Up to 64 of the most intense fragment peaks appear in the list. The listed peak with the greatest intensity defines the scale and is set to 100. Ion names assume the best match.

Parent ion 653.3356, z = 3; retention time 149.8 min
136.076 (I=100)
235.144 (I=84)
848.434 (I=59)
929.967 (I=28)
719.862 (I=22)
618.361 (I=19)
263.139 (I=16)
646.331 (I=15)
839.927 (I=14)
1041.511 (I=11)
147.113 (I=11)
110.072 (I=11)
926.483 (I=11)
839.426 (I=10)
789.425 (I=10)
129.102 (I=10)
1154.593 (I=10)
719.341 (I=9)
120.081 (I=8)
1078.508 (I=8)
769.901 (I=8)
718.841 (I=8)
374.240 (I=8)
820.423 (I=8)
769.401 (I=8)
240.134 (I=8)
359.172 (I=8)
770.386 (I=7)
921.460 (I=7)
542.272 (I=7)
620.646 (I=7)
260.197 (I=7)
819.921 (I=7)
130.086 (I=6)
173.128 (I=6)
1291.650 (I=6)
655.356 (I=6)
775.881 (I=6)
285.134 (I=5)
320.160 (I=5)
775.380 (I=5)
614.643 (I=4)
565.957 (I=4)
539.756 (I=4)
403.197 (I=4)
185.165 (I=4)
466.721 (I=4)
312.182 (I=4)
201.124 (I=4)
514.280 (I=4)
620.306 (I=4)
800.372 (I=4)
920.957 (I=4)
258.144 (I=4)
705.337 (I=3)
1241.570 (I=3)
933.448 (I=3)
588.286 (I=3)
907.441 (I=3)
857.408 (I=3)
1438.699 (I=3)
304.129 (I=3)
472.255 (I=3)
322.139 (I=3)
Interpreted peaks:
ion	m/z
Imm-H	110.072
Imm-F	120.081
y1-H2O	129.102
y1-NH3	130.086
Imm-Y	136.076
y1	147.113
internal TV-CO	173.128
internal TV	201.124
a2	235.144
internal GTV-H2O	240.134
internal GTV	258.144
y2	260.197
b2	263.139
internal FH	285.134
internal YGT-H2O	304.129
b3	320.160
internal YGT	322.139
internal NPF	359.172
y3	374.240
b4-H2O	403.197
internal PFNL	472.255
y15^3	565.957
y5	618.361
y11^2	646.331
y12^2	719.862
y13^2	769.401
y13^2+i	769.901
y7	789.425
y14^2	819.921
y14^2+i	820.423
y15-H2O^2	839.426
y15-NH3^2	839.927
y15^2	848.434
y16-H2O^2	920.957
y16-NH3^2	921.460
y8	926.483
y16^2	929.967
y9	1041.511
y10	1154.593
y11	1291.650
Matches:
1. VYGTVFHIN[Deamidated]HGNPFNLK, probability 99%
Chemical formula: C92H132N24O24
Calculated mass: 1956.9846 Da
Backbone bonds with an ion: 14 of 16
Neutral mass: 1956.985 Da

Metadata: The sample derives from Homo sapiens. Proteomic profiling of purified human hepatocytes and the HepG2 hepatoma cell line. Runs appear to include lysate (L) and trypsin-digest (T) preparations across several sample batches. The sample: method: Q Exactive, LC-MS/MS. Digested with trypsin. The technique used to fragment the peptides was HCD.